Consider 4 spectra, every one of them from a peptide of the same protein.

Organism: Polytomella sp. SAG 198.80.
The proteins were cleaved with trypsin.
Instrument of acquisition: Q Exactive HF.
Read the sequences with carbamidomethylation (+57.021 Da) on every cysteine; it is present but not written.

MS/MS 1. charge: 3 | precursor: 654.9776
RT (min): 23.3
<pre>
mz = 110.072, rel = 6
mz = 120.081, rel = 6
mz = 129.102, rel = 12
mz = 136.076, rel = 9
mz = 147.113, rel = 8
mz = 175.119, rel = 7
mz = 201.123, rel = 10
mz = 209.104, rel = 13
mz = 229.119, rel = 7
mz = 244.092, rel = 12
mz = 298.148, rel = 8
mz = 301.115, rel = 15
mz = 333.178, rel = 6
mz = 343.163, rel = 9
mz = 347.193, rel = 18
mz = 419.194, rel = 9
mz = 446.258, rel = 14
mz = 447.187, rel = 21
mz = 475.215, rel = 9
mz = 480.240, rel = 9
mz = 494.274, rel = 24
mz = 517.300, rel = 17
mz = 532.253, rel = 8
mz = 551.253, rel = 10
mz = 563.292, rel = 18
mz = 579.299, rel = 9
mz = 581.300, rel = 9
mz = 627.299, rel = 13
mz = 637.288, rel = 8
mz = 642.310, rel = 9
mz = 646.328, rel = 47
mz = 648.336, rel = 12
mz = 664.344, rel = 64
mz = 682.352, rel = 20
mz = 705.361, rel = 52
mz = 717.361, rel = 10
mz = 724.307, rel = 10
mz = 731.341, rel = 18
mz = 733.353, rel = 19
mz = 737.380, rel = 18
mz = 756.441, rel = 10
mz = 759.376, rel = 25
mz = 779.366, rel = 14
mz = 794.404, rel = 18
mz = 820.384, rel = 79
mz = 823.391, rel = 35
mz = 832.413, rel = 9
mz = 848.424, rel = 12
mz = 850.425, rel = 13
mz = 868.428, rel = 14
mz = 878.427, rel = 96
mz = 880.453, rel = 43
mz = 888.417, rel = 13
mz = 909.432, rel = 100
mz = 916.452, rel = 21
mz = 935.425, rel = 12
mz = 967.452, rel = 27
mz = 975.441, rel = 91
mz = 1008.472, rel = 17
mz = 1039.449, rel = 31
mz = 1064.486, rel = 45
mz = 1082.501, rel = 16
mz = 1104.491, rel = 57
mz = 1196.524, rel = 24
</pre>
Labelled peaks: y_1 +K at 147.11, y_4 +M[+15.9949]TH at 532.25, y_6 +YQ at 823.39, y_8 +SE at 1039.45, b_2 +HA at 209.10, b_5 +TLA at 494.27, b_6 +S at 581.30, b_7 +T at 682.35, y_1-H2O at 129.10, y_5-H2O at 642.31, y_6-CH4SO at 759.38, y_7-CH4SO at 888.42, y_9-CH4SO at 1104.49, b_6-H2O at 563.29, b_7-H2O at 664.34, imm H at 110.07, imm Y at 136.08
Suggested sequence: HATLASTLESEYQM[+15.9949]THK - firm

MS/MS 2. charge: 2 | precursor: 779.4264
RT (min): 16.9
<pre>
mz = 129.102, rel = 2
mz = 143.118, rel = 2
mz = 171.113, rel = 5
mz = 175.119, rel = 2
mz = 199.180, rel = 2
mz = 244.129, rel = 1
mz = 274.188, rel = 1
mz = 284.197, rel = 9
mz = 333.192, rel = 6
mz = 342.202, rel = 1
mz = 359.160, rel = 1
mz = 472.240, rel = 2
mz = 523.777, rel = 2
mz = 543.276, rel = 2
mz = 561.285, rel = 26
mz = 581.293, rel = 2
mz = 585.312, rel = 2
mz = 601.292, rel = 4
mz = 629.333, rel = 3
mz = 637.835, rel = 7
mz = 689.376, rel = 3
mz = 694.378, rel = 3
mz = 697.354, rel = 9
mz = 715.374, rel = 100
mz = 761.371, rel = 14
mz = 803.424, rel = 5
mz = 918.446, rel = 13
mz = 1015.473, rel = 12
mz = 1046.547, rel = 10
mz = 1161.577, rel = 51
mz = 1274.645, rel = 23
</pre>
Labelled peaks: y_2 +WK at 333.19, y_4 +PM at 561.29, y_5 +K at 689.38, y_6 +N at 803.42, y_7 +D at 918.45, y_8 +K at 1046.55, y_8²⁺ at 523.78, y_9 +D at 1161.58, y_9²⁺ at 581.29, y_10 +I at 1274.65, y_10²⁺ at 637.84, y_11²⁺ +L at 694.38, b_2 +AV at 171.11, b_3 +L at 284.20, y_1-H2O at 129.10, y_4-H2O at 543.28, a_2 at 143.12, int DK at 244.13, int LID at 342.20, int IDKD at 472.24
Suggested sequence: AVLIDKDNKPMWK - firm

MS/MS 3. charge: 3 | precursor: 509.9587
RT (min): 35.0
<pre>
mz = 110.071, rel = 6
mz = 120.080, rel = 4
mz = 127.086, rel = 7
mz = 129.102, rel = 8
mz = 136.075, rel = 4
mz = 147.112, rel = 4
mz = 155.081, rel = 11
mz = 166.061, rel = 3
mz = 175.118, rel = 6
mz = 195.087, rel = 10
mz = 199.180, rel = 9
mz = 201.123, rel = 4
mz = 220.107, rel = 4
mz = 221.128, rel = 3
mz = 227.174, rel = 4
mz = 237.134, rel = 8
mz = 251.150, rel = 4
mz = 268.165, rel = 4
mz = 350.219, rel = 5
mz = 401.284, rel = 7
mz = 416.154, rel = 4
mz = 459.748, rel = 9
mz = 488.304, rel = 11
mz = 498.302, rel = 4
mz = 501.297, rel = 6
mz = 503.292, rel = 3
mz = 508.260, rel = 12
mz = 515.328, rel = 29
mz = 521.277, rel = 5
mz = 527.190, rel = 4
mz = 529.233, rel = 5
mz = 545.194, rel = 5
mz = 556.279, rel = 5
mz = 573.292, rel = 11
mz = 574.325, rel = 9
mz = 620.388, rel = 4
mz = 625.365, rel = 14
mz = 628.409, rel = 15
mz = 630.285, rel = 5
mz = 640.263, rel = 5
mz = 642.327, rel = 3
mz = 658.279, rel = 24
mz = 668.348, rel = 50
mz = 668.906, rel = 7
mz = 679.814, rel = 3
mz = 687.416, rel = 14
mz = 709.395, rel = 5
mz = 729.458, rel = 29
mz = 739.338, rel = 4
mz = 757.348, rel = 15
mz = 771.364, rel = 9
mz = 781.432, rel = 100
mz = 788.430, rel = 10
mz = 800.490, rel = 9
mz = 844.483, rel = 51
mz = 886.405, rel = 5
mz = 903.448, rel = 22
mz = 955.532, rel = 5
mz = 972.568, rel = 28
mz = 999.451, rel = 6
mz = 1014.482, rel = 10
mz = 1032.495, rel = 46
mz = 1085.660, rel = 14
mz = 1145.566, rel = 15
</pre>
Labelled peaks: y_1 +R at 175.12, y_3 +LL at 401.28, y_4 +N at 515.33, y_5 +L at 628.41, y_6 +T at 729.46, y_7 +D at 844.48, y_8 +K at 972.57, y_9 +L at 1085.66, b_2 +GH at 195.09, b_5 +TFL at 556.28, y_4-NH3 at 498.30, imm H at 110.07, imm F at 120.08
Suggested sequence: GHTFLKDTLNLLR - firm

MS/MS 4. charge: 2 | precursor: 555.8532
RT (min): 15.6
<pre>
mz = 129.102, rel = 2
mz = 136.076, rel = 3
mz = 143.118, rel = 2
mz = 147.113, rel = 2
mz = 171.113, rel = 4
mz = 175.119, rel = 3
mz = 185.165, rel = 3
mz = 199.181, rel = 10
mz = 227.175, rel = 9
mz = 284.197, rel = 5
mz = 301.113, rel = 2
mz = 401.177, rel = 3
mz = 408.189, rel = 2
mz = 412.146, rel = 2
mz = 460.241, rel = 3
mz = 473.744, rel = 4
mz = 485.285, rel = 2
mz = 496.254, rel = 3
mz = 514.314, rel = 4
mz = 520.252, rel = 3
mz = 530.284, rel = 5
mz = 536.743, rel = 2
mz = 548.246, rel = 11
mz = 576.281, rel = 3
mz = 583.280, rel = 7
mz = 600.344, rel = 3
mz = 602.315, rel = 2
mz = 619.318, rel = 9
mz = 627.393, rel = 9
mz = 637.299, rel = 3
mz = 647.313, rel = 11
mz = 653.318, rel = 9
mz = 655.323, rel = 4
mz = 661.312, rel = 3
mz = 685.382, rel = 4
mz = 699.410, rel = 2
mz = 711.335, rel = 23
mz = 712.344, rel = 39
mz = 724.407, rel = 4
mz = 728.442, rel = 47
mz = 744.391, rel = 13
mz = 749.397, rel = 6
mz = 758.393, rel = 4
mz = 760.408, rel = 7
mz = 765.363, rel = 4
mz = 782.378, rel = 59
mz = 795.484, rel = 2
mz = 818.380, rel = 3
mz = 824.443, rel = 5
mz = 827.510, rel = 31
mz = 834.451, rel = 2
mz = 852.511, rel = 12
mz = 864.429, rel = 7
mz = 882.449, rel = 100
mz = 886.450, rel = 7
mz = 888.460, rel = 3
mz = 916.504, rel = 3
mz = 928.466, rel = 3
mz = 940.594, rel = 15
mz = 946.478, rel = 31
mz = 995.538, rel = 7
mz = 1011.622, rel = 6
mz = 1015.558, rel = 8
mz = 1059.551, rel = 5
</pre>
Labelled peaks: y_1 +K at 147.11, y_4 +NRP at 514.31, y_5 +L at 627.39, y_6 +T at 728.44, y_7 +V at 827.51, y_8 +L at 940.59, y_9 +A at 1011.62, b_2 +VA at 171.11, b_3 +L at 284.20, y_1-H2O at 129.10, a_2 at 143.12, int TLNR at 485.29
Suggested sequence: VALVTLNRPK - firm

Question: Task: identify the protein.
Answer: 3-hydroxyisobutyryl-CoA hydrolase (PPAR00522_LOCUS14719, A0A7S0YNW8, Polytomella parva).

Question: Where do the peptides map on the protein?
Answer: VALVTLNRPK (14-23), GHTFLKDTLNLLR (285-297), HATLASTLESEYQMTHK (316-332), AVLIDKDNKPMWK (346-358).

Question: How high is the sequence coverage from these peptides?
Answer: 53 of 419 residues; coverage 13%.